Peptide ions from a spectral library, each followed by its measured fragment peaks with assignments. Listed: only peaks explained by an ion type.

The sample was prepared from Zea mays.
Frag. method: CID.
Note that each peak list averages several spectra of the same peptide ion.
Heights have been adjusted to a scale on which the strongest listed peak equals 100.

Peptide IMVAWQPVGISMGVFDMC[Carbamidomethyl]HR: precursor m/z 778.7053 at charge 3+
217.13	14	a2
245.13	19	b2
302.15	10	int(MVA)
315.14	13	int(WQ)
344.19	22	b3
357.18	9	int(VAW)
386.18	11	int(AWQ)
415.23	14	b4
485.24	10	int(VAWQ)
488.22	7	int(MVAW)
573.31	11	a5
601.32	24	b5
603.24	15	y4
620.25	5	y10++
705.30	10	y12++
718.26	16	y5
729.36	17	b6
754.83	6	y13++
803.36	100	y14++
858.38	20	y15-H2O++
858.88	32	y15-NH3++
865.33	35	y6
867.39	18	y15++
960.42	11	y16++
964.40	8	y7
995.94	16	y17++
1021.42	28	y8
1045.47	10	y18++
1152.46	9	y9
1239.49	19	y10
1352.57	4	y11
1409.59	6	y12
Probability: 99%

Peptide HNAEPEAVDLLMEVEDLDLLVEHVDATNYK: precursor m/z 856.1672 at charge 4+
261.08	10	int(ME)
375.16	15	b7++
424.69	22	b8++
452.18	28	b4
482.20	29	b9++
538.75	42	b10++
595.29	36	b11++
660.80	13	b12++
678.27	32	b6
711.32	24	y6
725.33	15	b13++
749.31	83	b7
758.88	16	y13++
810.39	16	y7
848.38	32	b8
872.93	25	y15++
873.43	29	y15++ isotope
937.45	50	y16++
947.44	23	y8
963.40	100	b9
986.98	43	y17++
1043.00	11	y18-NH3++
1051.50	50	y18++
1076.49	80	b10
1117.02	58	y19++
1173.56	17	b21++
1189.57	25	b11
1288.62	14	y11
Probability: 99%

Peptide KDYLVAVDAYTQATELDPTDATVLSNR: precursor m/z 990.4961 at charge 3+
289.16	9	y2
358.15	9	int(ELD)
376.19	19	y3
489.26	15	y4
537.28	24	y10++
588.34	10	y5
594.78	11	y11++
619.34	56	b5
651.33	21	y12++
689.39	33	y6
690.37	32	b6
719.86	11	b13++
760.42	13	y7
761.37	20	b14-H2O++
770.37	17	b14++
789.43	31	b7
826.39	19	b15-NH3++
834.90	42	b15++
891.44	15	b16++
948.95	41	b17++
949.45	55	b17++ isotope
957.50	9	b9-H2O
958.49	10	b9-NH3
976.51	11	y9
984.48	22	prec-H2O+++
997.96	20	y18++
1073.54	100	y10
1091.01	12	y20++
1138.56	11	b10
1188.57	32	y11
1297.63	19	b24++
1301.65	13	y12
Probability: 99%

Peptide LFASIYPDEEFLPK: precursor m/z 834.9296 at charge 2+
261.16	11	b2
332.19	32	b3
357.24	6	y3
358.20	10	int(FLP)
401.21	56	b4-H2O
402.22	25	b4-H2O isotope
419.22	16	b4
430.21	6	y7-H2O++
504.31	9	y4
514.30	25	b5-H2O
532.32	11	b5
618.23	7	int(PDEEF)
677.35	16	b6-H2O
695.37	20	b6
762.40	7	y6
792.42	5	b7
825.91	8	prec-H2O++
877.43	16	y7
974.47	100	y8
1137.54	45	y9
1250.63	13	y10
1408.68	6	y12
Probability: 99%

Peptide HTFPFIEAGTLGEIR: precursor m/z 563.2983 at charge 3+
239.11	11	b2
315.65	12	b5++
386.17	15	b3
392.19	8	int(FPF)
474.26	77	y4
587.34	38	y5
602.30	16	a5
612.28	3	b5-H2O
630.29	100	b5
688.39	26	y6
725.37	17	y13++
727.40	20	y7-H2O
743.38	49	b6
745.41	89	y7
798.44	17	y8-H2O
816.45	41	y8
872.42	20	b7
927.48	16	y9-H2O
945.49	29	y9
1000.48	7	b9
Probability: 99%